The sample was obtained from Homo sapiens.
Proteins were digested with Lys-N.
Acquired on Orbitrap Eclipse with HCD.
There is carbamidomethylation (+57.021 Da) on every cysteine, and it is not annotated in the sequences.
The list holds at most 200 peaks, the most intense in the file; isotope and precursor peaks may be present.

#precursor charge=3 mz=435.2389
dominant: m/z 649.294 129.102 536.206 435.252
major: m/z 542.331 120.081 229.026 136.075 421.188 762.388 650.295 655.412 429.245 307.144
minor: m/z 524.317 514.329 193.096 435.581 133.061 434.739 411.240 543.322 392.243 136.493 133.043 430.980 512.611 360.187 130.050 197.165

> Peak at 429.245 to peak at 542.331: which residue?
The gap is 113.086, which matches leucine or isoleucine (L/I), residue mass 113.084.

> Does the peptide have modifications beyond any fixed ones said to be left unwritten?
No modification to report.

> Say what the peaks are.
y1-H2O at 129.102; immonium C(cam) at 133.043; y2 at 307.144; b4-H2O at 411.240; y3 at 421.188; b4 at 429.245; b5-H2O at 524.317; y4 at 536.206; b5 at 542.331; y5 at 649.294; y5 isotope at 650.295; b6 at 655.412; y6 at 762.388

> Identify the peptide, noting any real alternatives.
KVNSIIIDNCK (0.99)